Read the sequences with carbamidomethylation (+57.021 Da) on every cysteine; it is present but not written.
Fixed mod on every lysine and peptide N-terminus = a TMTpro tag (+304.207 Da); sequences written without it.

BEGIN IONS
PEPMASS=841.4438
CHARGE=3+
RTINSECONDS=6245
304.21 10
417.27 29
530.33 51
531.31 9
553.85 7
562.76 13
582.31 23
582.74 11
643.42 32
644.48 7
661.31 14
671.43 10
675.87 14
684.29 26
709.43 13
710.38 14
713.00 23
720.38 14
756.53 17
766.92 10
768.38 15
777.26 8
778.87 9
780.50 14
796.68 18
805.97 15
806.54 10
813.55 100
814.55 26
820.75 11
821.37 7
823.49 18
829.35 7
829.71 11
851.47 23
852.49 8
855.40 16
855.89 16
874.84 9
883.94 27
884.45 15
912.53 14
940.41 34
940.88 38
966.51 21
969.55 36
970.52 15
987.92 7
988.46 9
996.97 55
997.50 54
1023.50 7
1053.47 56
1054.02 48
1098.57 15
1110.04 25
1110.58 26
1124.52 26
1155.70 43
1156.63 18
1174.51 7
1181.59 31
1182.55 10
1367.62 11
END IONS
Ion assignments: {"304.21": "y2 +ER", "417.27": "y3 +L", "530.33": "y4 +L", "643.42": "y5 +L", "756.53": "y6 +L", "813.55": "y7 +G", "912.53": "y8 +V", "969.55": "y9 +G", "1098.57": "y10 +E", "1155.70": "y11 +G", "671.43": "y12^2+ +W", "778.87": "y15^2+ +GTG", "709.43": "b4", "780.50": "b5 +A", "851.47": "b6 +A", "966.51": "b7 +D", "1023.50": "b8 +G", "1124.52": "b9 +T", "1181.59": "b10 +G", "1367.62": "b11 +W", "684.29": "b11^2+", "713.00": "b12^2+ +G", "777.26": "b13^2+ +E", "805.97": "b14^2+ +G", "855.40": "b15^2+ +V", "883.94": "b16^2+ +G", "940.88": "b17^2+ +L", "996.97": "b18^2+ +L", "1053.47": "b19^2+ +L", "1110.58": "b20^2+ +L", "1174.51": "b21^2+ +E", "768.38": "b13-H2O^2+", "987.92": "b18-H2O^2+", "823.49": "a6", "531.31": "y4 M+1", "644.48": "y5 M+1", "814.55": "y7 M+1", "852.49": "b6 M+1", "970.52": "y9 M+1", "1156.63": "y11 M+1", "1182.55": "b10 M+1"}
ID: AFADAADGTGWGEGVGLLLLER
Assignment confidence: 0.99
Alternative assignments: n/a
Monoisotopic mass: 2521.3137 Da | Mass error: -1.7 ppm | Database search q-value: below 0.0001 | From protein: Malonyl CoA-acyl carrier protein transacylase (KY5_7337, A0A291QLM9) | Residues: 269-290 | Observed mass: 2521.310 Da

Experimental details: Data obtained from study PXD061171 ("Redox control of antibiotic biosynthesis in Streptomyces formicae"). Sample: Streptomyces formicae. Recorded for this sample: material: whole-cell biomass; medium: SFM agar; time: 5 days growth. Proteins were subjected to digestion with trypsin. How were the spectra acquired? On Orbitrap Eclipse, using CID. Expect fragment mass errors of up to 0.5 m/z.